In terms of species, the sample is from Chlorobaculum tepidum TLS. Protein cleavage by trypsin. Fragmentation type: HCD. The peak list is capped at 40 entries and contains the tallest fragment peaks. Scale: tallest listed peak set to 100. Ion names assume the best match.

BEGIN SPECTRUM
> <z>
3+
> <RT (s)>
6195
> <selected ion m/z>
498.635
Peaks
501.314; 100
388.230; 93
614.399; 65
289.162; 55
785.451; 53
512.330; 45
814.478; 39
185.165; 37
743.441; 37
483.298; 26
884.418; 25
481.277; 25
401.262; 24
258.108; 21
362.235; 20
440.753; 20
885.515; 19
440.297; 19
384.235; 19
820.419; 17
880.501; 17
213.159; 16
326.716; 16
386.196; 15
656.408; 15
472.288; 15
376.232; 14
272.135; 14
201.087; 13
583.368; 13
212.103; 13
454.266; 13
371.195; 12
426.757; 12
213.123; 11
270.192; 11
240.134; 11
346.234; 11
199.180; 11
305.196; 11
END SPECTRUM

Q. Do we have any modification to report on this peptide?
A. No, none.

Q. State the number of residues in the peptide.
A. 14 residues.

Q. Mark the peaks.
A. 289.162 -> y3 +GGR, 388.230 -> y4 +V, 501.314 -> y5 +L, 614.399 -> y6 +L, 743.441 -> y7 +E, 814.478 -> y8 +A, 885.515 -> y9 +A, 270.192 -> b2 +RL, 384.235 -> b3 +N, 512.330 -> b4 +K, 305.196 -> b5^2 +P, 376.232 -> b7^2 +AA, 880.501 -> b8 +E, 440.753 -> b8^2, 272.135 -> y3-NH3, 185.165 -> internal-LV-CO, 201.087 -> internal-AE, 213.159 -> internal-LV, 240.134 -> internal-PAA

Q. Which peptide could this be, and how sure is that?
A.
1. RLNKPAAELLVGGR (confidence 0.99)

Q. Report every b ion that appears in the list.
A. b2, b3, b4, b5, b7 and b8.

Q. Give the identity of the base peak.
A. m/z 501.314 is identified as y5, representing the last 5 residues (LVGGR), charge 1+.